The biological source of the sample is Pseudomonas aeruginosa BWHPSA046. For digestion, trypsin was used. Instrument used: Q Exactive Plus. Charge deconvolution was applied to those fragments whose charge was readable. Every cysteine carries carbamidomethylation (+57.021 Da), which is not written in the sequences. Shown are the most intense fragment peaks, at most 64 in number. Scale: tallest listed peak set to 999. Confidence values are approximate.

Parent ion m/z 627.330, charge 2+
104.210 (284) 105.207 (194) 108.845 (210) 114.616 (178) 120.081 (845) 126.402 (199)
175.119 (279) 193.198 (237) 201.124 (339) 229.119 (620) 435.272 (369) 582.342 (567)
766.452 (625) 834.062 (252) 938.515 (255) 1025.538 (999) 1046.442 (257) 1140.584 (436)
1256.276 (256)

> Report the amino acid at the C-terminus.
Residue: arginine (R).

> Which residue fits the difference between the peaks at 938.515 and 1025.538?
The difference is 87.023, which corresponds to serine (S), residue mass 87.032.

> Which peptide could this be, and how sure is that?
LDSGDALFFLR
ID confidence: 99%

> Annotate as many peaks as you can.
immonium F 120.081
y1 175.119
a2 201.124
b2 229.119
y3 435.272
y4 582.342
y6 766.452
y8 938.515
y9 1025.538
y10 1140.584

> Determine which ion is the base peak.
m/z 1025.538 = y9; the last 9 residues (SGDALFFLR), charge 1+.

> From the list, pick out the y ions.
y1, y3, y4, y6, y8, y9 and y10.